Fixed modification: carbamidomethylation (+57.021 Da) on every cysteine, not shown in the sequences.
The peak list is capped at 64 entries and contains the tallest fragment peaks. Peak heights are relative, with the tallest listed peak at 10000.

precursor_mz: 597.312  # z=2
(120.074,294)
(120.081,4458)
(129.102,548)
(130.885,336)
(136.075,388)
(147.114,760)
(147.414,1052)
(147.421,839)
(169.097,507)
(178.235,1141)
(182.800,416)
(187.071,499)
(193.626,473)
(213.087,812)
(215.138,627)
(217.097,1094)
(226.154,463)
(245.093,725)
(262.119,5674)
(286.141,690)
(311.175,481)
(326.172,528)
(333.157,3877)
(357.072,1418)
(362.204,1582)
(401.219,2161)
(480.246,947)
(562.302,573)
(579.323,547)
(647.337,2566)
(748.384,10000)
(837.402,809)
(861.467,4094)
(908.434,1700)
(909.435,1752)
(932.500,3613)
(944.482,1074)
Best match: FNAITGLN[+0.9840]GTGK 95%
Mods: deamidation on N8
Matched intensity: 66%
Neutral mass: 1192.609 Da
Fragment assignments:
- 147.114: y1
- 362.204: y4
- 647.337: y7
- 748.384: y8
- 861.467: y9
- 932.500: y10
- 262.119: b2
- 333.157: b3
- 129.102: y1-H2O
- 245.093: b2-NH3
- 215.138: internal-IT
- 286.141: internal-GLN[+0.9840]
- 120.081: immonium F

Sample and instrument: The study covers Spodoptera frugiperda and Trichoplusia ni. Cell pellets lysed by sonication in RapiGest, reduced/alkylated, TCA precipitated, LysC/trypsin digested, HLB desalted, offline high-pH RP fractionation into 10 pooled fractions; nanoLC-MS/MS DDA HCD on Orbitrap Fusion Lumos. Sample conditions: strain: High Five; material: cells; extract: tryptic peptides, high pH reversed-phase prefractionated; method: MaxQuant Andromeda peak list, HCD FTMS. Enzymatic digestion was performed using trypsin. Charge deconvolution was applied to those fragments whose charge was readable.